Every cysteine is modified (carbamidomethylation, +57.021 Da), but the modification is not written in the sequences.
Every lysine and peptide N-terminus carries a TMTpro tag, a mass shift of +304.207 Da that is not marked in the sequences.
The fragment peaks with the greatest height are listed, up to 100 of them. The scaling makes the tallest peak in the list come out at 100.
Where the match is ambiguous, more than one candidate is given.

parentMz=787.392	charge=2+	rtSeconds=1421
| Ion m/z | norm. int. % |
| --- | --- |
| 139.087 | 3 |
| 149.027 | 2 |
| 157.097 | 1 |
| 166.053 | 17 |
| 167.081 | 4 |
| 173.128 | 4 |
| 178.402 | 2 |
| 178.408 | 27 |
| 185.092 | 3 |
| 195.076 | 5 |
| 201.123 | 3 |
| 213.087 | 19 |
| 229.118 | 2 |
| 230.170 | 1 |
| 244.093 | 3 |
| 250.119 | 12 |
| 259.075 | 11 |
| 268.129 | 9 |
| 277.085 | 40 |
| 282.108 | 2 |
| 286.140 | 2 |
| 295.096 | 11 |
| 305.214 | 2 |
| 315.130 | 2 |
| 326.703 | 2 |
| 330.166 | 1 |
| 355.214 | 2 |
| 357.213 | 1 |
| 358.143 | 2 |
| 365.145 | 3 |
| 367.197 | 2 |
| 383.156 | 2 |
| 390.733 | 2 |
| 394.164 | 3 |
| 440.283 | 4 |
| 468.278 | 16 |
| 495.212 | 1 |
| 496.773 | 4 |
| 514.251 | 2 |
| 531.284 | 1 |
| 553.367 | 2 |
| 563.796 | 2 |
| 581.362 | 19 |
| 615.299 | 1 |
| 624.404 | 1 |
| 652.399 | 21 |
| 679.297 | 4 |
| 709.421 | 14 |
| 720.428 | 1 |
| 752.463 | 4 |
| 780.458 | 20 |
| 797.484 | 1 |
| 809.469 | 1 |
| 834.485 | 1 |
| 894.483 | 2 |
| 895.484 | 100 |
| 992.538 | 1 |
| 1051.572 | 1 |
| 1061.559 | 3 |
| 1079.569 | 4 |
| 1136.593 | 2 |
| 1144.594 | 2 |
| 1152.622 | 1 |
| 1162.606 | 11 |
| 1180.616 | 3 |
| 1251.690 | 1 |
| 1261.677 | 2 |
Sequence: YLAGADPSTVEM[Oxidation] - 99%
Mods: oxidation on M12
Calculated monoisotopic mass: 1572.7666 Da
Explained intensity: 79%
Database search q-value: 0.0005
Protein match: FACT complex subunit SPT16 (SUPT16H, Q9Y5B9)
Specificity: one end was not made by the enzyme
Marked peaks:
m/z 157.097: internal-PS-CO
m/z 166.053: y_1
m/z 167.081: internal-PS-H2O
m/z 173.128: internal-TV-CO
m/z 185.092: internal-PS
m/z 201.123: internal-TV
m/z 213.087: internal-DP
m/z 229.118: internal-VE
m/z 244.093: internal-GAD
m/z 268.129: internal-PST-H2O
m/z 277.085: y_2-H2O
m/z 286.140: internal-PST
m/z 295.096: y_2
m/z 305.214: intact tag
m/z 315.130: internal-AGAD
m/z 330.166: y_3-CH4SO
m/z 394.164: y_3
m/z 440.283: a_1
m/z 468.278: b_1
m/z 495.212: y_4
m/z 514.251: internal-PSTVE
m/z 553.367: a_2
m/z 581.362: b_2
m/z 615.299: y_6-CH4SO
m/z 624.404: a_3
m/z 652.399: b_3
m/z 679.297: y_6
m/z 709.421: b_4
m/z 752.463: a_5
m/z 780.458: b_5
m/z 895.484: b_6
m/z 992.538: b_7
m/z 1051.572: a_8
m/z 1061.559: b_8-H2O
m/z 1079.569: b_8
m/z 1152.622: a_9
m/z 1162.606: b_9-H2O
m/z 1180.616: b_9
m/z 1261.677: b_10-H2O

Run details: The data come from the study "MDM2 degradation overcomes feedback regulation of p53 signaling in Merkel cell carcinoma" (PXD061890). Derived from Homo sapiens. Digestion of the proteins employed trypsin. How were the spectra acquired? On Orbitrap Fusion Lumos, using HCD.